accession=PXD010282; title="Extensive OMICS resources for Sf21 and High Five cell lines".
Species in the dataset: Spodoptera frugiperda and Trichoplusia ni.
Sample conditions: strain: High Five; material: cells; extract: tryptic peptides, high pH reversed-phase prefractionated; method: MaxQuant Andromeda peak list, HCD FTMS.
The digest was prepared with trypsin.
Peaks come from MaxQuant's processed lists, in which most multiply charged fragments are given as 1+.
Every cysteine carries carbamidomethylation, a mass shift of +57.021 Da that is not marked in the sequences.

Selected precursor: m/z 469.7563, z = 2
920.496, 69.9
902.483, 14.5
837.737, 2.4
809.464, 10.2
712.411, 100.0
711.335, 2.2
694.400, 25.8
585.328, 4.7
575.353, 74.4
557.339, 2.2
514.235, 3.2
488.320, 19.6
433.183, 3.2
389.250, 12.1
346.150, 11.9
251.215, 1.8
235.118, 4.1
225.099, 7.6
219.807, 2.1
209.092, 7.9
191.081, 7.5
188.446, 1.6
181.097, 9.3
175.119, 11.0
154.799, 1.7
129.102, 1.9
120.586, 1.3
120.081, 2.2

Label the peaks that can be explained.
175.119 -> y1 +R; 389.250 -> y3 +TL; 488.320 -> y4 +V; 575.353 -> y5 +S; 712.411 -> y6 +H; 809.464 -> y7 +P; 557.339 -> y5-H2O; 694.400 -> y6-H2O; 209.092 -> b2-H2O; 346.150 -> b3-H2O; 433.183 -> b4-H2O; 225.099 -> int. HS; 235.118 -> int. PH

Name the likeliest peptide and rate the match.
EPHSVTLR
Conf.: very high

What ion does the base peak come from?
What appears at m/z 712.411 is y6, namely the last 6 residues (HSVTLR), charge 1+.

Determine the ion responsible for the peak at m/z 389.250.
The peak at m/z 389.250 belongs to y3, i.e. the last 3 residues (TLR), charge 1+.